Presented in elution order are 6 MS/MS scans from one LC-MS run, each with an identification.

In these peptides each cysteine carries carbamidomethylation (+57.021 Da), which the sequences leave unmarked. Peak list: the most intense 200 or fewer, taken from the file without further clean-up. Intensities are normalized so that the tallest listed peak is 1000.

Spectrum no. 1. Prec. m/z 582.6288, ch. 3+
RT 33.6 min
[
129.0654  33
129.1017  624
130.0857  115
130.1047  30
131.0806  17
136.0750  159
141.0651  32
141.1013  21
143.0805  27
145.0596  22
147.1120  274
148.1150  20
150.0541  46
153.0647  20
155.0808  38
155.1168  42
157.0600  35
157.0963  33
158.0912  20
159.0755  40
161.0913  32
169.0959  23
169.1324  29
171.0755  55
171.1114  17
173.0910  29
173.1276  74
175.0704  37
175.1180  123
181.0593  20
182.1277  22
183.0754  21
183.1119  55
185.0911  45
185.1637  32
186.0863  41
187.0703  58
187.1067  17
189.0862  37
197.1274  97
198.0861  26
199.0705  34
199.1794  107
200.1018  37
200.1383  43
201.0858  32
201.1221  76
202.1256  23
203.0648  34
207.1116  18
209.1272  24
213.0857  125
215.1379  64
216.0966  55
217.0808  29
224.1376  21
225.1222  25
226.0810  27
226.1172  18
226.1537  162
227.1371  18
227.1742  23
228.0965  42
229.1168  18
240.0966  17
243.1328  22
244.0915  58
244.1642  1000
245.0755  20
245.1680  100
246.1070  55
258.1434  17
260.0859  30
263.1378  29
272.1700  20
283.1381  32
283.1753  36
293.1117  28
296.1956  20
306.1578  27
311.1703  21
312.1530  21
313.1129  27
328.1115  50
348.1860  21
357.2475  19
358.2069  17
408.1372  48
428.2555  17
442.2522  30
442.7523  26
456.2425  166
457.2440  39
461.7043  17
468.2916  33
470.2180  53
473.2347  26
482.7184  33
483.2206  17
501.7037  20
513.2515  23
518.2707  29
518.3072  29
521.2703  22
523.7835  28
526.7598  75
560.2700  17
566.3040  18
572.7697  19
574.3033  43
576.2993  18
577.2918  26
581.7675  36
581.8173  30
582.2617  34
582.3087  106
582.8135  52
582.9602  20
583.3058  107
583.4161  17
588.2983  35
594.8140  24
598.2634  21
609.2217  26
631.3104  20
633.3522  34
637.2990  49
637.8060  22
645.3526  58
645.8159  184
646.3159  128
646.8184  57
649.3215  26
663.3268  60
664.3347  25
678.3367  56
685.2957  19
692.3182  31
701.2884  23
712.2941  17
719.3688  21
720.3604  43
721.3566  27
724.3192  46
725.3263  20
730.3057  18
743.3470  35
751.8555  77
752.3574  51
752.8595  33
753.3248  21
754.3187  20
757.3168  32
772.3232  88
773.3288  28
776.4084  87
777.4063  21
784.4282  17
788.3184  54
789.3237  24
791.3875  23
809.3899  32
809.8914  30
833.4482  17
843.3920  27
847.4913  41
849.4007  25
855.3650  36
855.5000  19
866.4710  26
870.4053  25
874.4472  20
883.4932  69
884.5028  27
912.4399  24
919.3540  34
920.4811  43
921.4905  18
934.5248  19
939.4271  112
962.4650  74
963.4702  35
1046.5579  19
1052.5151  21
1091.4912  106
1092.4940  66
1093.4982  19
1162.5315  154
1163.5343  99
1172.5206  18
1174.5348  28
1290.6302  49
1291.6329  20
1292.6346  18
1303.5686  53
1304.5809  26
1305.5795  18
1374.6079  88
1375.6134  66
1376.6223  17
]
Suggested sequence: KAEADRIVYEDPDPK
Probability: 0.99
Competing matches: n/a
Fragment matches: 147.1120 [y1 +K]; 244.1642 [y2 +P]; 456.2425 [y4 +PD]; 473.2347 [y12^3]; 809.3899 [y14^2 +AE]; 200.1383 [b2 +KA]; 784.4282 [b7]; 883.4932 [b8 +V]; 442.2522 [b8^2]; 1046.5579 [b9 +Y]; 523.7835 [b9^2]; 588.2983 [b10^2 +E]; 1290.6302 [b11 +D]; 645.8159 [b11^2]; 751.8555 [b13^2 +PD]; 129.1017 [y1-18]; 130.0857 [y1-17]; 226.1537 [y2-18]; 227.1371 [y2-17]; 182.1277 [b2-18]; 183.1119 [b2-17]; 311.1703 [b3-18]; 312.1530 [b3-17]; 866.4710 [b8-17]; 637.2990 [b11-17^2]; 743.3470 [b13-17^2]; 855.5000 [a8]; 328.1115 [int. DPD]; 408.1372 [int. YED]; 136.0750 [imm. Y]; 130.1047 [y1-18 iso1]; 148.1150 [y1 iso1]; 245.1680 [y2 iso1]; 442.7523 [b8^2 iso1]; 457.2440 [y4 iso1]; 637.8060 [b11-17^2 iso1]; 646.3159 [b11^2 iso1]; 646.8184 [b11^2 iso2]; 752.3574 [b13^2 iso1]; 752.8595 [b13^2 iso2]; 809.8914 [y14^2 iso1]; 884.5028 [b8 iso1]; 1291.6329 [b11 iso1]; 1292.6346 [b11 iso2]

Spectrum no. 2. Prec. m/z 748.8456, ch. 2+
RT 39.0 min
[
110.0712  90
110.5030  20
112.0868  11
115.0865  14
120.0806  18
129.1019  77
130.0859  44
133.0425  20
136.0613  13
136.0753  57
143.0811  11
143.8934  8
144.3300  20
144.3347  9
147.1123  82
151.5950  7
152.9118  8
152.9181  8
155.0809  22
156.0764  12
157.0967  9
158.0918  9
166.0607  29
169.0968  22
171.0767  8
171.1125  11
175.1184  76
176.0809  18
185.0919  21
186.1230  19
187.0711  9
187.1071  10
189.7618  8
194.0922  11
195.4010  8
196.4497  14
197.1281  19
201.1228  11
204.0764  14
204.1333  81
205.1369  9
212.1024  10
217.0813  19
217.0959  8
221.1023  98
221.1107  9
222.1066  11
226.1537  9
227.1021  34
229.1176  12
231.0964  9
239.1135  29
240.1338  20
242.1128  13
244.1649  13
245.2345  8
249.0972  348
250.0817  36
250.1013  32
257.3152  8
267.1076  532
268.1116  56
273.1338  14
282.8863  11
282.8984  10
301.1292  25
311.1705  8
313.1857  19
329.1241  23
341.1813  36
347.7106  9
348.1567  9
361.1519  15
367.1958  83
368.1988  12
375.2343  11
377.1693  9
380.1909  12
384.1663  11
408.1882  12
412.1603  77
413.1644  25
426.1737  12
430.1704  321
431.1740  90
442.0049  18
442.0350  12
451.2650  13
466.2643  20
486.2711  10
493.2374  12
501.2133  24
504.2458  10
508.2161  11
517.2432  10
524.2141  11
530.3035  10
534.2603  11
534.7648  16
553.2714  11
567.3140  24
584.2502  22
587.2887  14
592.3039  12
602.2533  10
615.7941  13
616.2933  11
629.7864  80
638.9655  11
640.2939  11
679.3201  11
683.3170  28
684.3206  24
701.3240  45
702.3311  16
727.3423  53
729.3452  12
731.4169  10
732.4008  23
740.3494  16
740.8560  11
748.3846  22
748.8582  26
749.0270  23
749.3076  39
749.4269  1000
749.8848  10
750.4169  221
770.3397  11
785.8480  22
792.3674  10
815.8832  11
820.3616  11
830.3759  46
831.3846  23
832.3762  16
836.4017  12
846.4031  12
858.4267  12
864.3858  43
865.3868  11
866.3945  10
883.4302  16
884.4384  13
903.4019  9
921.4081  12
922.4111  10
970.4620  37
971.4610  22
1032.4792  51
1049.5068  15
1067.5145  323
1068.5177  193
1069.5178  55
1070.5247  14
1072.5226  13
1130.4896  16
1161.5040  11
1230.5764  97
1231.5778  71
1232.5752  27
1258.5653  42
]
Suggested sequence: EHYPSGVCTVYGK
Probability: 0.99
Competing matches: n/a
Fragment matches: 147.1123 [y1 +K]; 204.1333 [y2 +G]; 367.1958 [y3 +Y]; 466.2643 [y4 +V]; 567.3140 [y5 +T]; 727.3423 [y6 +C]; 883.4302 [y8 +GV]; 970.4620 [y9 +S]; 1067.5145 [y10 +P]; 534.2603 [y10^2]; 1230.5764 [y11 +Y]; 615.7941 [y11^2]; 267.1076 [b2 +EH]; 430.1704 [b3 +Y]; 770.3397 [b7]; 1130.4896 [b10 +CTV]; 129.1019 [y1-18]; 130.0859 [y1-17]; 186.1230 [y2-18]; 187.1071 [y2-17]; 1049.5068 [y10-18]; 249.0972 [b2-18]; 412.1603 [b3-18]; 239.1135 [a2]; 157.0967 [int. GV]; 185.0919 [int. PS]; 201.1228 [int. TV]; 242.1128 [int. PSG]; 273.1338 [int. HY-28]; 301.1292 [int. HY]; 341.1813 [int. PSGV]; 348.1567 [int. YPS]; 361.1519 [int. VCT]; 501.2133 [int. PSGVC]; 524.2141 [int. CTVY]; 602.2533 [int. PSGVCT]; 110.0712 [imm. H]; 133.0425 [imm. C(cam)]; 136.0753 [imm. Y]; 205.1369 [y2 iso1]; 250.1013 [b2-18 iso1]; 268.1116 [b2 iso1]; 368.1988 [y3 iso1]; 413.1644 [b3-18 iso1]; 431.1740 [b3 iso1]; 616.2933 [y11^2 iso1]; 884.4384 [y8 iso1]; 971.4610 [y9 iso1]; 1068.5177 [y10 iso1]; 1069.5178 [y10 iso2]; 1070.5247 [y10 iso3]; 1231.5778 [y11 iso1]; 1232.5752 [y11 iso2]

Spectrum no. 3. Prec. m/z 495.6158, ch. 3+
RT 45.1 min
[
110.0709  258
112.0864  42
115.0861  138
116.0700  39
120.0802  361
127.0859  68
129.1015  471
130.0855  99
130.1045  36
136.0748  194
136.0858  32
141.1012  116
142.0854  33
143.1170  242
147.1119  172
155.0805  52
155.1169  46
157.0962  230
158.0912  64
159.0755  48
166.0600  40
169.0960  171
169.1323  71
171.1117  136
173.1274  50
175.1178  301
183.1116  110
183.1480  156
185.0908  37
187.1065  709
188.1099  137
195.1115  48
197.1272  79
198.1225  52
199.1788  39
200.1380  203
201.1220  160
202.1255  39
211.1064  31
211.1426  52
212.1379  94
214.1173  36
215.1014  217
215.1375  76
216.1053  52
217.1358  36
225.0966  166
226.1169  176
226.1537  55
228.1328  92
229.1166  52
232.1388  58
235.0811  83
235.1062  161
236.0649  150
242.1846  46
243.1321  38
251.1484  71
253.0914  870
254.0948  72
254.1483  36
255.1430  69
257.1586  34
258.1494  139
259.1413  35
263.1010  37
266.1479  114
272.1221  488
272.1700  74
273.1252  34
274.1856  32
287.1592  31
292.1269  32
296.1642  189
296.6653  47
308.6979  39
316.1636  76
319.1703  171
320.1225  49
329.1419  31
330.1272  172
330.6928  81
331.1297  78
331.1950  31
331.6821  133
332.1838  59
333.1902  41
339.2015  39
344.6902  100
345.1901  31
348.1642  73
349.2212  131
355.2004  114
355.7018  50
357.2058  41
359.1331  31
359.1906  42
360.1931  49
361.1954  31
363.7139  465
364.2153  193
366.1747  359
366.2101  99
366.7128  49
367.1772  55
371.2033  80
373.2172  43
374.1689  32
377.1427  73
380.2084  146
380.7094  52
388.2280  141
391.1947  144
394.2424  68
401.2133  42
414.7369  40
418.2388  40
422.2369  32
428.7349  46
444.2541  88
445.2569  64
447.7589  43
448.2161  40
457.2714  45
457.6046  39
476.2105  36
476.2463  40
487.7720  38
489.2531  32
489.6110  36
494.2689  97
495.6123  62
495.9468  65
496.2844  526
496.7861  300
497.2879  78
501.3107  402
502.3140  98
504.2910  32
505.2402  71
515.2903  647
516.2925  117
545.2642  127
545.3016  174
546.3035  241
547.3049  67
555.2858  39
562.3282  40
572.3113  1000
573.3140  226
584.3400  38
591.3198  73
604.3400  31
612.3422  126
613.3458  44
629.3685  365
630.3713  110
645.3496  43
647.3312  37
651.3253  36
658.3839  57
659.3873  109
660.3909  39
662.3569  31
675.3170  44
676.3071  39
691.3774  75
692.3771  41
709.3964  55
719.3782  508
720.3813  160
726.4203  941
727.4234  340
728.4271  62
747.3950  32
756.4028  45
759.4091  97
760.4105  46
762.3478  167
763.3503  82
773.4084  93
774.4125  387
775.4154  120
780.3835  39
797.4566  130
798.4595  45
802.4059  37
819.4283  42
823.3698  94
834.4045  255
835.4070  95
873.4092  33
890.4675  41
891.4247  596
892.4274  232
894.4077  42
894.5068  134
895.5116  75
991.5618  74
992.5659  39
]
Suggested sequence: DHLKPPAPQINVR
Probability: 0.99
Competing matches: n/a
Fragment matches: 175.1178 [y1 +R]; 274.1856 [y2 +V]; 388.2280 [y3 +N]; 501.3107 [y4 +I]; 629.3685 [y5 +Q]; 726.4203 [y6 +P]; 363.7139 [y6^2]; 797.4566 [y7 +A]; 894.5068 [y8 +P]; 447.7589 [y8^2]; 991.5618 [y9 +P]; 457.2714 [y12^3 +HLK]; 253.0914 [b2 +DH]; 366.1747 [b3 +L]; 591.3198 [b5 +KP]; 296.1642 [b5^2]; 344.6902 [b6^2 +P]; 759.4091 [b7 +A]; 380.2084 [b7^2]; 428.7349 [b8^2 +P]; 158.0912 [y1-17]; 257.1586 [y2-17]; 371.2033 [y3-17]; 612.3422 [y5-17]; 709.3964 [y6-17]; 355.2004 [y6-17^2]; 487.7720 [y9-17^2]; 235.0811 [b2-18]; 348.1642 [b3-18]; 287.1592 [b5-18^2]; 225.0966 [a2]; 489.6110 [prec-18^3]; 495.6123 [prec^3]; 266.1479 [int. PPA]; 339.2015 [int. PQI]; 394.2424 [int. KPPA]; 604.3400 [int. PPAPQI]; 110.0709 [imm. H]; 112.0864 [imm. R-17]; 254.0948 [b2 iso1]; 296.6653 [b5^2 iso1]; 345.1901 [b6^2 iso1]; 355.7018 [y6-17^2 iso1]; 364.2153 [y6^2 iso1]; 367.1772 [b3 iso1]; 380.7094 [b7^2 iso1]; 457.6046 [y12^3 iso1]; 495.9468 [prec^3 iso1]; 502.3140 [y4 iso1]; 613.3458 [y5-17 iso1]; 630.3713 [y5 iso1]; 727.4234 [y6 iso1]; 728.4271 [y6 iso2]; 760.4105 [b7 iso1]; 798.4595 [y7 iso1]; 895.5116 [y8 iso1]; 992.5659 [y9 iso1]

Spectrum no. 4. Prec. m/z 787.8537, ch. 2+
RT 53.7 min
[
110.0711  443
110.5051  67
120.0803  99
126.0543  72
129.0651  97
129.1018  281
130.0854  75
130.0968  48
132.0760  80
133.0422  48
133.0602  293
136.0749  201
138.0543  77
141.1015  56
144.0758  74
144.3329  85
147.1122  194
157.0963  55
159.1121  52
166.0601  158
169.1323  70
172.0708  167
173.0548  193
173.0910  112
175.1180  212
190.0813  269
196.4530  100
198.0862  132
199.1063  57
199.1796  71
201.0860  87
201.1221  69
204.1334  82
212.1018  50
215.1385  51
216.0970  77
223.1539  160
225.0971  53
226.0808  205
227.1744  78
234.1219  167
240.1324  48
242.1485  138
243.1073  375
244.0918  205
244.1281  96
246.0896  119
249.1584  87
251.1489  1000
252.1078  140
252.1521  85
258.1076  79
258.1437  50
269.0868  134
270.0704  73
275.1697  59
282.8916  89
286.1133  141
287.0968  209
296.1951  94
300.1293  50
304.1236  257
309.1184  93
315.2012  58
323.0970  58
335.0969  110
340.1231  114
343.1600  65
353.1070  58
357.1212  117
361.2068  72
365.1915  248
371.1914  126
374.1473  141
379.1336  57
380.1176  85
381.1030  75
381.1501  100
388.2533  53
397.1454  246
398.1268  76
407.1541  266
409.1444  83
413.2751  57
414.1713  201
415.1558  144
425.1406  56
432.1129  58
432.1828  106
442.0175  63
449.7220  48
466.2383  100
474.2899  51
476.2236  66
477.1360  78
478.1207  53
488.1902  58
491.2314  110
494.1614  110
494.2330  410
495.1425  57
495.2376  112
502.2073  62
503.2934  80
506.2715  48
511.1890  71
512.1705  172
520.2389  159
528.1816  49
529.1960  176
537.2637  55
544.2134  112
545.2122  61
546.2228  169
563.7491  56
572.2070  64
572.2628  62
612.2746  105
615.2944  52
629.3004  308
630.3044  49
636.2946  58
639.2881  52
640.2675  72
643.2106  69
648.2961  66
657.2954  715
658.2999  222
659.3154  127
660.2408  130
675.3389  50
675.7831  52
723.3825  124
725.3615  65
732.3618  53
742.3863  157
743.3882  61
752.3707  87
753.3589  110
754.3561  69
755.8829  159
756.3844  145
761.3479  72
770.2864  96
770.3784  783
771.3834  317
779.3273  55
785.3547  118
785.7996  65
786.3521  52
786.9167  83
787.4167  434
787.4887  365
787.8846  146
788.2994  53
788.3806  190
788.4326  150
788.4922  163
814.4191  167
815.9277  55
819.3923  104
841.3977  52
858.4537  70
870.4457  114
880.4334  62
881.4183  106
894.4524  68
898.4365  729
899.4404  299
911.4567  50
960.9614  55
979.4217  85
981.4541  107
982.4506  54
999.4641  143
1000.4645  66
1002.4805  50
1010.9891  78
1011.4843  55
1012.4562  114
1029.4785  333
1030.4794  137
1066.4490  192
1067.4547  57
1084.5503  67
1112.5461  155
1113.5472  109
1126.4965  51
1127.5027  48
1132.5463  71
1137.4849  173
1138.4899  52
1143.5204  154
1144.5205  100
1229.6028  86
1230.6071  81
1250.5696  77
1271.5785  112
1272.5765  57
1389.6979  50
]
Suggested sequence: LHNEYLQMNQNGN
Probability: 0.99
Competing matches: n/a
Fragment matches: 133.0602 [y1 +N]; 190.0813 [y2 +G]; 304.1236 [y3 +N]; 432.1828 [y4 +Q]; 546.2228 [y5 +N]; 251.1489 [b2 +LH]; 365.1915 [b3 +N]; 494.2330 [b4 +E]; 657.2954 [b5 +Y]; 770.3784 [b6 +L]; 898.4365 [b7 +Q]; 449.7220 [b7^2]; 1029.4785 [b8 +M]; 1143.5204 [b9 +N]; 572.2628 [b9^2]; 1271.5785 [b10 +Q]; 636.2946 [b10^2]; 172.0708 [y2-18]; 173.0548 [y2-17]; 286.1133 [y3-18]; 287.0968 [y3-17]; 414.1713 [y4-18]; 415.1558 [y4-17]; 529.1960 [y5-17]; 660.2408 [y6-17]; 476.2236 [b4-18]; 639.2881 [b5-18]; 640.2675 [b5-17]; 752.3707 [b6-18]; 753.3589 [b6-17]; 880.4334 [b7-18]; 881.4183 [b7-17]; 1012.4562 [b8-17]; 1126.4965 [b9-17]; 563.7491 [b9-17^2]; 223.1539 [a2]; 466.2383 [a4]; 629.3004 [a5]; 742.3863 [a6]; 870.4457 [a7]; 216.0970 [int. NE-28]; 226.0808 [int. NE-18]; 242.1485 [int. LQ]; 243.1073 [int. NQ]; 244.0918 [int. NE]; 246.0896 [int. MN]; 252.1078 [int. HN]; 300.1293 [int. QNG]; 374.1473 [int. QMN]; 381.1501 [int. HNE]; 407.1541 [int. NEY]; 488.1902 [int. MNQN]; 502.2073 [int. QMNQ]; 520.2389 [int. NEYL]; 544.2134 [int. HNEY]; 110.0711 [imm. H]; 136.0749 [imm. Y]; 252.1521 [b2 iso1]; 495.2376 [b4 iso1]; 545.2122 [int. HNEY iso1]; 630.3044 [a5 iso1]; 658.2999 [b5 iso1]; 743.3882 [a6 iso1]; 754.3561 [b6-17 iso1]; 771.3834 [b6 iso1]; 899.4404 [b7 iso1]; 1030.4794 [b8 iso1]; 1127.5027 [b9-17 iso1]; 1144.5205 [b9 iso1]; 1272.5765 [b10 iso1]
Likely also present: MVRPNQDGTLIASCSNDQTVR (3+, m/z 788.05): 175.1180 [y1]; 503.2934 [y4]; 732.3618 [y6]; 819.3923 [y7]; 841.3977 [b7]; 979.4217 [y8]; 999.4641 [b9]; 1066.4490 [y9]; 1112.5461 [b10]; 1137.4849 [y10]; 1250.5696 [y11]

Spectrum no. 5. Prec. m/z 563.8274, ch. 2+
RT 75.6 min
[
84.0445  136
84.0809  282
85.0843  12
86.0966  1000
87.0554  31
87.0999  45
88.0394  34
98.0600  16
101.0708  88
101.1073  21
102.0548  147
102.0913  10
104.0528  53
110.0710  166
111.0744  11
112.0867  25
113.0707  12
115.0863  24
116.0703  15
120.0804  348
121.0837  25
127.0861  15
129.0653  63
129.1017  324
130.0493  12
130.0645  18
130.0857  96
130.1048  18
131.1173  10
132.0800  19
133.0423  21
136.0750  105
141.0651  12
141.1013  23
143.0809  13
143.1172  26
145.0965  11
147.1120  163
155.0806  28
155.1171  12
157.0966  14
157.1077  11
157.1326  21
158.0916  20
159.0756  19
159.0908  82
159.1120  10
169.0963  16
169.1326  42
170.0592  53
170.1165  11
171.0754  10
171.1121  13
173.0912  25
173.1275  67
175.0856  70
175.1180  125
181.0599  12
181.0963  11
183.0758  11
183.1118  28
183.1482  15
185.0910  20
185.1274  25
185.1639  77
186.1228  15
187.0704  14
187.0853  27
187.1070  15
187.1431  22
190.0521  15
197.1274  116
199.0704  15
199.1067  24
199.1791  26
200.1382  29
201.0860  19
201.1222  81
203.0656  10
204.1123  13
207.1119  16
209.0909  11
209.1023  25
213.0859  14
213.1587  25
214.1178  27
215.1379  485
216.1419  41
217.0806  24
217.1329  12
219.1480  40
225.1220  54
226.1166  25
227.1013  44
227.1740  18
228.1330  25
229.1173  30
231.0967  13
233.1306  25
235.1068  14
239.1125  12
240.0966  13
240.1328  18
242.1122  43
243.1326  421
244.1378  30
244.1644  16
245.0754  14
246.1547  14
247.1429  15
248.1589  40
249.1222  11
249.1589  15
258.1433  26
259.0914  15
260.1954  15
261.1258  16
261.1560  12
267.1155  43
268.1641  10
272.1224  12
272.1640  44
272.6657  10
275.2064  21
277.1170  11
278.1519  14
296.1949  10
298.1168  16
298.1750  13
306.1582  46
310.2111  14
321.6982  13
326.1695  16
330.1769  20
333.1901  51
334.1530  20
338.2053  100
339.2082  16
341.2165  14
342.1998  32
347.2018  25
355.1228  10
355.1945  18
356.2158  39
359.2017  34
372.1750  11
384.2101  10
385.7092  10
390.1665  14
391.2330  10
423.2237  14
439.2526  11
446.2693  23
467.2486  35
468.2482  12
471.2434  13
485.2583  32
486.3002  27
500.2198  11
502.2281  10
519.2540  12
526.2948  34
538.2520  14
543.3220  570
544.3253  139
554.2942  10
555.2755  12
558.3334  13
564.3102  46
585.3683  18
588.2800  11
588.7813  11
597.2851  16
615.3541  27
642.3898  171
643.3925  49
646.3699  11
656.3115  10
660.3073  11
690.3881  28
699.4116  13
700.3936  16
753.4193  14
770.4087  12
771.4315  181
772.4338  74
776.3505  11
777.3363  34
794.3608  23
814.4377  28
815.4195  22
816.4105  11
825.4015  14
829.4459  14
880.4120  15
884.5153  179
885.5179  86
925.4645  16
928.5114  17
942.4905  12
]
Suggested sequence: EILEVPVTAR
Probability: 0.99
Competing matches: n/a
Fragment matches: 175.1180 [y1 +R]; 246.1547 [y2 +A]; 347.2018 [y3 +T]; 446.2693 [y4 +V]; 543.3220 [y5 +P]; 272.1640 [y5^2]; 642.3898 [y6 +V]; 321.6982 [y6^2]; 771.4315 [y7 +E]; 884.5153 [y8 +L]; 243.1326 [b2 +EI]; 356.2158 [b3 +L]; 485.2583 [b4 +E]; 157.1077 [y1-18]; 158.0916 [y1-17]; 330.1769 [y3-17]; 526.2948 [y5-17]; 753.4193 [y7-18]; 225.1220 [b2-18]; 338.2053 [b3-18]; 467.2486 [b4-18]; 102.0548 [a1]; 215.1379 [a2]; 145.0965 [int. TA-28]; 155.0806 [int. TA-18]; 169.1326 [int. VP-28]; 173.0912 [int. TA]; 173.1275 [int. VT-28]; 183.1118 [int. VT-18]; 197.1274 [int. VP]; 199.1791 [int. IL-28]; 201.1222 [int. VT]; 227.1740 [int. IL]; 229.1173 [int. EV]; 296.1949 [int. VPV]; 298.1750 [int. PVT]; 326.1695 [int. EVP]; 342.1998 [int. LEV]; 439.2526 [int. LEVP]; 84.0445 [imm. E-18]; 86.0966 [imm. L/I]; 112.0867 [imm. R-17]; 87.0999 [imm. L/I iso1]; 216.1419 [a2 iso1]; 244.1378 [b2 iso1]; 272.6657 [y5^2 iso1]; 339.2082 [b3-18 iso1]; 468.2482 [b4-18 iso1]; 544.3253 [y5 iso1]; 643.3925 [y6 iso1]; 772.4338 [y7 iso1]; 885.5179 [y8 iso1]

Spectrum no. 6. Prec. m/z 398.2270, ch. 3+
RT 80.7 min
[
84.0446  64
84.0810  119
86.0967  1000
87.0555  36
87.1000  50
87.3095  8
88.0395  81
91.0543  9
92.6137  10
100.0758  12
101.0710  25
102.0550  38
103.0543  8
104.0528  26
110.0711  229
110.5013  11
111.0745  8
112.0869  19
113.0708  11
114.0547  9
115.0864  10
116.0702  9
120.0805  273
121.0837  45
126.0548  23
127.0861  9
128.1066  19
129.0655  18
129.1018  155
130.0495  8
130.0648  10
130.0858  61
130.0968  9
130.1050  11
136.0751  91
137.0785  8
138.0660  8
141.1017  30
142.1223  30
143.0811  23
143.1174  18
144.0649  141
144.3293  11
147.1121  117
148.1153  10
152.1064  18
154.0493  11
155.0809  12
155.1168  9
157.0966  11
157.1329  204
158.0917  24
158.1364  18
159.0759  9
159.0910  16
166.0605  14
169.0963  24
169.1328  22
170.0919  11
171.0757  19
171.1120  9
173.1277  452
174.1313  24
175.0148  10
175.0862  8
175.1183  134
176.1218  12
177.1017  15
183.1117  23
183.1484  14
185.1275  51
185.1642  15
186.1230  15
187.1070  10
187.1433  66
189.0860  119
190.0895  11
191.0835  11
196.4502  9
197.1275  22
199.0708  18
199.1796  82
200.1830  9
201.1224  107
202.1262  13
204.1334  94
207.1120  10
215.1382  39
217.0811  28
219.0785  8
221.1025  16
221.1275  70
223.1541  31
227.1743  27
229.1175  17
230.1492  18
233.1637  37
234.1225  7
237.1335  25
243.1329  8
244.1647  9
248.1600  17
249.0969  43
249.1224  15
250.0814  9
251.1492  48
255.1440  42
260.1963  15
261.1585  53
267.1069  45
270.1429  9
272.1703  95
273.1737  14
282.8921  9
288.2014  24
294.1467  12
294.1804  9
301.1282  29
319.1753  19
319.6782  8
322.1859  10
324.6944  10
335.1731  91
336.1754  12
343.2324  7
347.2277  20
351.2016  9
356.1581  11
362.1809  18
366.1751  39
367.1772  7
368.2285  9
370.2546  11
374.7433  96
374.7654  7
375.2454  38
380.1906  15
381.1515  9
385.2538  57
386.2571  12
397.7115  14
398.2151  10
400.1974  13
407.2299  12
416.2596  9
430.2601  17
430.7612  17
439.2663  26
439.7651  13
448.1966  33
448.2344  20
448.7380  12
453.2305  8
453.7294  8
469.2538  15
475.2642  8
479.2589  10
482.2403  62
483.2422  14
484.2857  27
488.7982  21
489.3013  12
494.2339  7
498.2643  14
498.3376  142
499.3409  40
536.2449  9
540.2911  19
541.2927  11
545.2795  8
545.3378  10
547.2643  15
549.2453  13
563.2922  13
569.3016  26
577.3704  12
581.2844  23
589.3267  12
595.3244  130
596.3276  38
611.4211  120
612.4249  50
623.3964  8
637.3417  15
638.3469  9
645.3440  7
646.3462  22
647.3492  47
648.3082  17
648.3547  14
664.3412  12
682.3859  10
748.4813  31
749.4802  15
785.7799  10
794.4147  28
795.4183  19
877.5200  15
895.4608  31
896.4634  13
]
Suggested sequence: DTVEHLLLPR
Probability: 0.99
Competing matches: n/a
Fragment matches: 175.1183 [y1 +R]; 272.1703 [y2 +P]; 385.2538 [y3 +L]; 498.3376 [y4 +L]; 611.4211 [y5 +L]; 748.4813 [y6 +H]; 374.7433 [y6^2]; 877.5200 [y7 +E]; 439.2663 [y7^2]; 488.7982 [y8^2 +V]; 217.0811 [b2 +DT]; 158.0917 [y1-17]; 255.1440 [y2-17]; 368.2285 [y3-17]; 430.2601 [y7-18^2]; 199.0708 [b2-18]; 88.0395 [a1]; 189.0860 [a2]; 362.1809 [int. EHL-18]; 366.1751 [int. VEH]; 380.1906 [int. EHL]; 479.2589 [int. VEHL]; 84.0446 [imm. E-18]; 86.0967 [imm. L/I]; 102.0550 [imm. E]; 110.0711 [imm. H]; 112.0869 [imm. R-17]; 87.1000 [imm. L/I iso1]; 111.0745 [imm. H iso1]; 176.1218 [y1 iso1]; 190.0895 [a2 iso1]; 273.1737 [y2 iso1]; 367.1772 [int. VEH iso1]; 375.2454 [y6^2 iso1]; 386.2571 [y3 iso1]; 430.7612 [y7-18^2 iso1]; 439.7651 [y7^2 iso1]; 489.3013 [y8^2 iso1]; 499.3409 [y4 iso1]; 612.4249 [y5 iso1]; 749.4802 [y6 iso1]

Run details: Sample source (organism): Sparus aurata. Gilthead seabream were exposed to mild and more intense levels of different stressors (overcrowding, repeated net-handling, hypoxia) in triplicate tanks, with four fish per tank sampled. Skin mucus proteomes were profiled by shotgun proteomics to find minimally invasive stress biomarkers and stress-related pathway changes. Sample details: material: skin mucus; treatment: hypoxia. Enzyme: trypsin. Run on Q Exactive.